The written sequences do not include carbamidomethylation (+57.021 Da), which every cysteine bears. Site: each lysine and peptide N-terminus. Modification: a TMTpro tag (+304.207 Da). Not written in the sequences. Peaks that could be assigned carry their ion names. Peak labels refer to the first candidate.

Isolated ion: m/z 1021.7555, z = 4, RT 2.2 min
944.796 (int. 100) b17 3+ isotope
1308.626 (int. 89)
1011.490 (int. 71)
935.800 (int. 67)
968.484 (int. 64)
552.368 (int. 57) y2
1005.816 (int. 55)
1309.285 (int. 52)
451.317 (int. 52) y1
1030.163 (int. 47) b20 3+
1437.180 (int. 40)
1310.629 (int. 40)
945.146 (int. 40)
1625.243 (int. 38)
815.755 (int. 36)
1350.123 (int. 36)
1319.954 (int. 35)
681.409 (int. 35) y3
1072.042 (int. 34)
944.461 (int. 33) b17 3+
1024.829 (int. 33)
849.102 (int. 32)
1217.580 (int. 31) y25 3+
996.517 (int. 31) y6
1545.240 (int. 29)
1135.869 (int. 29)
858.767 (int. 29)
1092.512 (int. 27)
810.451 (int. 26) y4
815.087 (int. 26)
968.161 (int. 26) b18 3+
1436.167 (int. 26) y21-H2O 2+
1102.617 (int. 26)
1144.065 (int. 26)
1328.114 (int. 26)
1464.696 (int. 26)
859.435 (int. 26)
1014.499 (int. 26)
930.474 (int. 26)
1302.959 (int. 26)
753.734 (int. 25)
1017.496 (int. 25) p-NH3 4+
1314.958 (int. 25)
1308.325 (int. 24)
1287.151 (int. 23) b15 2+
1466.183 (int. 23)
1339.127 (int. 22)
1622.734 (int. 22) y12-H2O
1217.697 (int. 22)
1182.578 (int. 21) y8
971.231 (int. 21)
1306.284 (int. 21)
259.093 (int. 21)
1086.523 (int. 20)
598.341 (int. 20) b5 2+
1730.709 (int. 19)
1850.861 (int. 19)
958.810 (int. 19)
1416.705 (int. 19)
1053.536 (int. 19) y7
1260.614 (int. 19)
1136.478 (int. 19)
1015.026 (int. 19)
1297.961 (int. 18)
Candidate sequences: {"EAKEEEGKEEEGGEEEEAEGGEEETK": "fairly confident"}
Modified residues: only the fixed ones
Molecular formula: C145[13C]28H275N33[15N]8O70
Theoretical neutral mass: 4082.9922 Da
Cleavages seen: 11 of 25
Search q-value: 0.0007
Organism: Homo sapiens
Order taken from the database: A2-E5, E6-E15, G21-E22

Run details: Taxonomy: Homo sapiens. Experimental condition: run type: fraction series; material: spinal cord tissue; extract: high-pH reversed-phase peptide fraction; fraction: 23. The proteins were cleaved with trypsin. Instrument: Orbitrap Astral, HCD.